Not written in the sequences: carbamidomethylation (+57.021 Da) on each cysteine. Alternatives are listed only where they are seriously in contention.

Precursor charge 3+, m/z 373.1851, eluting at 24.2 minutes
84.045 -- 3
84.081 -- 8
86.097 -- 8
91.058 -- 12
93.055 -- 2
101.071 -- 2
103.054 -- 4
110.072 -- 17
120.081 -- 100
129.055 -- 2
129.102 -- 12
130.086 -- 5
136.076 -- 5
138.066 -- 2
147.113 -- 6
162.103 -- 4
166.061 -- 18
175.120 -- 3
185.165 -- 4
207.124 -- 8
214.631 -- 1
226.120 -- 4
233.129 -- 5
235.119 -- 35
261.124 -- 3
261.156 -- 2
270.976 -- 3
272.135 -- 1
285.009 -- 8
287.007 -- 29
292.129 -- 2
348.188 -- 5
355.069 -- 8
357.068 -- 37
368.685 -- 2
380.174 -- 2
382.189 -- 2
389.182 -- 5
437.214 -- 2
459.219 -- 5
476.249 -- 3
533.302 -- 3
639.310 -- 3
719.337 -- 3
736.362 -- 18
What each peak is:
ion	m/z
y1+ +K	147.113
y2+ +N	261.156
y3+ +S	348.188
y4+ +Q	476.249
y5+ +Y	639.310
y6+ +P	736.362
y6++	368.685
y7++ +H	437.214
b3+ +FPH	382.189
y1-H2O+	129.102
y1-NH3+	130.086
y4-NH3+	459.219
y6-NH3+	719.337
int PH-CO	207.124
int PY-CO	233.129
int PH	235.119
int PY	261.124
int YQ	292.129
int PYQ	389.182
imm. Q-NH3	84.045
imm. K-NH3	84.081
imm. Q	101.071
imm. H	110.072
imm. F	120.081
imm. Y	136.076
Ranking:
#1 FPHPYQSNK [99%]
Mods: none
Formula: C52H72N14O14
Bonds covered: 7 of 8
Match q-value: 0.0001
Protein match: Uncharacterized protein (DPMN_163179, A0A9D4ERL0)
Position in protein: 517-525
Measured neutral mass: 1116.533 Da
Residues the ladder does not order: F1-P2

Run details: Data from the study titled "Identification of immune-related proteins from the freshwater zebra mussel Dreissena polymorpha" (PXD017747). This one is from Dreissena polymorpha. Protein cleavage by trypsin. MS used: Q Exactive HF.